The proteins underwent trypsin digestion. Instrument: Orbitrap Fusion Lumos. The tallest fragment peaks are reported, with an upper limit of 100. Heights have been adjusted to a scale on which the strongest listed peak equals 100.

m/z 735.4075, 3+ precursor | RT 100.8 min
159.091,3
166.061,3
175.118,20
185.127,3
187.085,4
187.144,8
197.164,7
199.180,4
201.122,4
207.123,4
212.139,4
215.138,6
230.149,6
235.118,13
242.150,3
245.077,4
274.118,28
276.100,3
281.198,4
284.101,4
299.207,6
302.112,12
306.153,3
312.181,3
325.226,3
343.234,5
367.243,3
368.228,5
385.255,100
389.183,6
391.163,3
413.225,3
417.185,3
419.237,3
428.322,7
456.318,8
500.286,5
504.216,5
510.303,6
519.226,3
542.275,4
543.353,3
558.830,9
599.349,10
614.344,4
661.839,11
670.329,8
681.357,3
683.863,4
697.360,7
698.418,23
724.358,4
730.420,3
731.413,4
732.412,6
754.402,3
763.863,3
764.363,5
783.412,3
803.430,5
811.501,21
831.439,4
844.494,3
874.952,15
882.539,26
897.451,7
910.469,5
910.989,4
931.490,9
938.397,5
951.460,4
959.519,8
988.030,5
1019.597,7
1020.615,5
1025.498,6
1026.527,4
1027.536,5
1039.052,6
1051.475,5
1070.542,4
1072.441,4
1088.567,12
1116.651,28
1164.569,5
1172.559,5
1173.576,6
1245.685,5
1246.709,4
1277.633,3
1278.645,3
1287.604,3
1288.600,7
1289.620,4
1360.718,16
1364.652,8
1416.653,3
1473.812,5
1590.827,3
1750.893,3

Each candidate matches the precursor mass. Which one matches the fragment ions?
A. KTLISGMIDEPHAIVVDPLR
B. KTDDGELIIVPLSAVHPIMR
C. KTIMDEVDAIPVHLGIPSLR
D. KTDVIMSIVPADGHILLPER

Candidate A, KTLISGMIDEPHAIVVDPLR.

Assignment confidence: near certain
Matched peaks: 175.118 = y1 | 185.127 = int. AI | 187.144 = int. TL-CO | 201.122 = int. IS | 207.123 = int. PH-CO | 212.139 = b2-H2O | 215.138 = int. TL | 230.149 = b2 | 235.118 = int. PH | 245.077 = int. DE | 276.100 = int. SGM | 325.226 = b3-H2O | 343.234 = b3 | 367.243 = y3-H2O | 368.228 = y3-NH3 | 385.255 = y3 | 389.183 = int. ISGM | 419.237 = int. PHAI | 428.322 = a4 | 456.318 = b4 | 500.286 = y4 | 510.303 = y9++ | 543.353 = b5 | 558.830 = y10++ | 599.349 = y5 | 614.344 = y11-H2O++ | 661.839 = b12++ | 697.360 = b13++ | 698.418 = y6 | 731.413 = b7 | 803.430 = b15++ | 811.501 = y7 | 831.439 = y15++ | 844.494 = b8 | 874.952 = y16++ | 882.539 = y8 | 910.469 = b17++ | 931.490 = y17++ | 959.519 = b9 | 988.030 = y18++ | 1019.597 = y9 | 1070.542 = b10-H2O | 1088.567 = b10 | 1116.651 = y10 | 1245.685 = y11 | 1360.718 = y12 | 1473.812 = y13